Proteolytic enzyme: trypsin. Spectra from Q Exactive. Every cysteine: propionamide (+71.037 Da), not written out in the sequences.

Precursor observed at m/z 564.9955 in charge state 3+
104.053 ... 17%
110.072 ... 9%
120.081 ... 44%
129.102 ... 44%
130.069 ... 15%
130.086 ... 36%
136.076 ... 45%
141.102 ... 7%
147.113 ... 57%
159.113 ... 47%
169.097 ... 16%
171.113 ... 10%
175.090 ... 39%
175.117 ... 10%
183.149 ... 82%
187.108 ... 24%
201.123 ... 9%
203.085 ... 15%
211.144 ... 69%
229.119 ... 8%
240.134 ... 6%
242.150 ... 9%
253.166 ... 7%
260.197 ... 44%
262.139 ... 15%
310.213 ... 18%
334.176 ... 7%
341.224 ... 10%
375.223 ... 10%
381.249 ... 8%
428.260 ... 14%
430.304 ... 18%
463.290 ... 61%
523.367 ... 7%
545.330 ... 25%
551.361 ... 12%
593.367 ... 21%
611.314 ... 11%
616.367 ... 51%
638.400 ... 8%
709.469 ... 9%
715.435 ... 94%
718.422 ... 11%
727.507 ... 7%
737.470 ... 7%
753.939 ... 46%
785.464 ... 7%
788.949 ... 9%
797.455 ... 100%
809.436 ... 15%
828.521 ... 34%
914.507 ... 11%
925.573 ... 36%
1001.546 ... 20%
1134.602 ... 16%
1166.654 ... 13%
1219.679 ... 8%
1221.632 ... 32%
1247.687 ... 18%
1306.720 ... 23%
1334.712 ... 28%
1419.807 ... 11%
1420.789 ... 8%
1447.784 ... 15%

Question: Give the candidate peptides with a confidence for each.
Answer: VSALRPIFSEYGLLK
Confidence: 99%

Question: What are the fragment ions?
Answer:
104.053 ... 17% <?>
110.072 ... 9% <?>
120.081 ... 44% <Imm-F>
129.102 ... 44% <y1-H2O>
130.069 ... 15% <?>
130.086 ... 36% <y1-NH3>
136.076 ... 45% <Imm-Y>
141.102 ... 7% <?>
147.113 ... 57% <y1>
159.113 ... 47% <a2>
169.097 ... 16% <b2-H2O>
171.113 ... 10% <?>
175.090 ... 39% <?>
175.117 ... 10% <?>
183.149 ... 82% <?>
187.108 ... 24% <b2>
201.123 ... 9% <?>
203.085 ... 15% <?>
211.144 ... 69% <?>
229.119 ... 8% <?>
240.134 ... 6% <b3-H2O>
242.150 ... 9% <?>
253.166 ... 7% <?>
260.197 ... 44% <y2>
262.139 ... 15% <?>
310.213 ... 18% <?>
334.176 ... 7% <internal-YGL>
341.224 ... 10% <?>
375.223 ... 10% <?>
381.249 ... 8% <?>
428.260 ... 14% <internal-SALR>
430.304 ... 18% <y4>
463.290 ... 61% <?>
523.367 ... 7% <?>
545.330 ... 25% <?>
551.361 ... 12% <?>
593.367 ... 21% <y5>
611.314 ... 11% <?>
616.367 ... 51% <?>
638.400 ... 8% <?>
709.469 ... 9% <a7>
715.435 ... 94% <?>
718.422 ... 11% <y12++>
727.507 ... 7% <?>
737.470 ... 7% <b7>
753.939 ... 46% <y13++>
785.464 ... 7% <?>
788.949 ... 9% <y14-NH3++>
797.455 ... 100% <y14++>
809.436 ... 15% <y7>
828.521 ... 34% <?>
914.507 ... 11% <?>
925.573 ... 36% <?>
1001.546 ... 20% <?>
1134.602 ... 16% <?>
1166.654 ... 13% <y10>
1219.679 ... 8% <?>
1221.632 ... 32% <?>
1247.687 ... 18% <?>
1306.720 ... 23% <?>
1334.712 ... 28% <?>
1419.807 ... 11% <?>
1420.789 ... 8% <?>
1447.784 ... 15% <?>
Likely interfering peptide: MAPLVAGLLDK [z=2] - 203.09 = b2; 262.14 = y2; 375.22 = y3; 545.33 = y5; 616.37 = y6; 715.44 = y7; 828.52 = y8; 925.57 = y9